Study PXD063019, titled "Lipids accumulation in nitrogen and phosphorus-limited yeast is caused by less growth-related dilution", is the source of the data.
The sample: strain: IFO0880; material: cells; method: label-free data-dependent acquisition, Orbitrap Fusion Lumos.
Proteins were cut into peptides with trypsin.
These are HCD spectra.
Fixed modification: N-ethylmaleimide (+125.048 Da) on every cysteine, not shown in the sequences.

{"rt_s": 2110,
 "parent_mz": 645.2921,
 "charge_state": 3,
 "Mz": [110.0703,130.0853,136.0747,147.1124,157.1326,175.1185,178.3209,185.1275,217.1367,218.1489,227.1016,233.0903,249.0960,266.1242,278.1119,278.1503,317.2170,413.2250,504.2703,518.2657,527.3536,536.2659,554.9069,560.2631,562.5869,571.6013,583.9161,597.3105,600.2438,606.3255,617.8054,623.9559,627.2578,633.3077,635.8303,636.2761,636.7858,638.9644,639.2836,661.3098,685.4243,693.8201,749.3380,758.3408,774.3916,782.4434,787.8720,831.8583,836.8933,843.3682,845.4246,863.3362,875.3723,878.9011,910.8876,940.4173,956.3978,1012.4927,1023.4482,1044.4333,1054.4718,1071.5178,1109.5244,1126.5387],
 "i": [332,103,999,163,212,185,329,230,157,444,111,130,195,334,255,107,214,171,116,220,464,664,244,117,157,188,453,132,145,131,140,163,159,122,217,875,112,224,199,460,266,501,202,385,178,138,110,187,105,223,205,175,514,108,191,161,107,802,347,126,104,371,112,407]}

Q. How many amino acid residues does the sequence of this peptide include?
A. The peptide is 17 residues long.

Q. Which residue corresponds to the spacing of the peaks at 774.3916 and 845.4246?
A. The peaks are 71.0330 apart, matching alanine (A) with residue mass 71.0371.

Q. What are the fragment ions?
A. 175.12 -> y1 +R; 413.23 -> y3 +TH; 560.26 -> y4 +M(ox); 661.31 -> y5 +T; 774.39 -> y6 +L; 845.42 -> y7 +A; 1071.52 -> y9 +PE; 536.27 -> y9++; 693.82 -> y12++ +GEE; 758.34 -> y13++ +E; 831.86 -> y14++ +M(ox); 554.91 -> y14+++; 875.37 -> y15++ +S; 583.92 -> y15+++; 910.89 -> y16++ +A; 185.13 -> b2 +LA; 863.34 -> b8; 597.31 -> y5-CH4SO; 504.27 -> y9-CH4SO++; 749.34 -> y13-H2O++; 157.13 -> a2; 623.96 -> prec-CH4SO+++; 639.28 -> prec-H2O+++; 110.07 -> immonium H

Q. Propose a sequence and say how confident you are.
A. LASM(ox)EGEEPEALTM(ox)THR
Assignment confidence: firm, 99%
Other candidates: none